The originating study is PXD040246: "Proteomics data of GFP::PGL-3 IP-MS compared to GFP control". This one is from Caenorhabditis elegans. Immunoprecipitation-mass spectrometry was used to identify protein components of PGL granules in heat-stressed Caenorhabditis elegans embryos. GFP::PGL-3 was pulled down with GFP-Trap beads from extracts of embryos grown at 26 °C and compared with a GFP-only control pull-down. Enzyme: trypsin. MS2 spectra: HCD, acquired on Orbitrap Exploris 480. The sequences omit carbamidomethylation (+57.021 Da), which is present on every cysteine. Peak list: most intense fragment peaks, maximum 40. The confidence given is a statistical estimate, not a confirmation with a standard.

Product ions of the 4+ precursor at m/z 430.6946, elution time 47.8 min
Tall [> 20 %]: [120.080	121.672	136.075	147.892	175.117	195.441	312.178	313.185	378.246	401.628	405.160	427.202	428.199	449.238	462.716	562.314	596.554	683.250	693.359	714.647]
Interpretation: CPFYDIACMLHHR
Conf.: firm
Mods: only the fixed ones | Molecular formula: C75H110N22O19S3 | Monoisotopic mass: 1718.7480 Da | Precursor mass error: +0.8 ppm | Matched intensity: 74% | Cleavages seen: 9 of 12 | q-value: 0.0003 | Precursor neutral mass: 1718.749 Da | Order not shown by the fragments: C1-F3, Y4-D5
Annotation: immonium Y = 136.075, y7++ = 462.716, immonium F = 120.080, b3 = 405.160, b5 = 683.250, y6++ = 427.202, y1 = 175.117, y5 = 693.359, y3 = 449.238, y2 = 312.178, y4 = 562.314